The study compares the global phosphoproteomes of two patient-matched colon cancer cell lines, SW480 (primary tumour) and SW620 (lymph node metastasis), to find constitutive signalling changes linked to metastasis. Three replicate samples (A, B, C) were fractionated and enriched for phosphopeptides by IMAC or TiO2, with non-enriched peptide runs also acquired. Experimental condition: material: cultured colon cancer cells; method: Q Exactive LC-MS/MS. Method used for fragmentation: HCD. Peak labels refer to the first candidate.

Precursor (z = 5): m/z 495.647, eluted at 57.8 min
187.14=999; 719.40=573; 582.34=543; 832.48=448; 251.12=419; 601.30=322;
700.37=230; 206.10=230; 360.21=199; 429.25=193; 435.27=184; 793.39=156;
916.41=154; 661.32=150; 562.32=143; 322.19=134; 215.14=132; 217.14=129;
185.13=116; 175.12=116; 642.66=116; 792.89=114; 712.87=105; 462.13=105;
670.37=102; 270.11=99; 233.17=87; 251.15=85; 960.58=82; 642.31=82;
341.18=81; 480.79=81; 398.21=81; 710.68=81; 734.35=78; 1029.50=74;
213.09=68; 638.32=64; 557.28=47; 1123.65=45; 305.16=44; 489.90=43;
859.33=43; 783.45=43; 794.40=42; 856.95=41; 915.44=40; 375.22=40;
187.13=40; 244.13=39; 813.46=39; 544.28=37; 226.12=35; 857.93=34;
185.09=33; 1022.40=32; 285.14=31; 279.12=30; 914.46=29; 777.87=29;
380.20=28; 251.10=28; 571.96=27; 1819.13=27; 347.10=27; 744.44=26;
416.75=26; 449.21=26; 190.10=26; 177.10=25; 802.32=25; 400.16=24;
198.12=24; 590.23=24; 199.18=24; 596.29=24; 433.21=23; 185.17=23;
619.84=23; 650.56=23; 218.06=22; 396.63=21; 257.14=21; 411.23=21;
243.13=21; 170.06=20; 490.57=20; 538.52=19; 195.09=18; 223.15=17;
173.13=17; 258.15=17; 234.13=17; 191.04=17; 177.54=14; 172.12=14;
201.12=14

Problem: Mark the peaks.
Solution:
y1+ 175.12
y2+ 322.19
y3+ 435.27
y4+ 582.34
y5+ 719.40
y5++ 360.21
y6+ 832.48
y6++ 416.75
y7+ 960.58
y7++ 480.79
y8+ 1123.65
y8++ 562.32
y8+++ 375.22
y9++ 619.84
y11++ 712.87
y12++ 792.89
y13++ 856.95
y14++ 914.46
y15+++ 642.31
y16+++ 661.32
b2+ 215.14
y2-NH3+ 305.16
a2+ 187.14
int(PD-CO) 185.09
int(PD) 213.09
int(C[+57.0215]G) 218.06
int(LH-CO) 223.15
int(DK) 244.13
int(MF-CO) 251.12
int(LH) 251.15
int(GPD) 270.11
int(MF) 279.12
int(HF) 285.14
int(PDK) 341.18
int(C[+57.0215]GE) 347.10
int(C[+57.0215]GED) 462.13
y12++ iso1 793.39

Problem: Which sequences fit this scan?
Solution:
1. TIMFGPDKC[+57.0215]GEDYKLHFIFR 0.99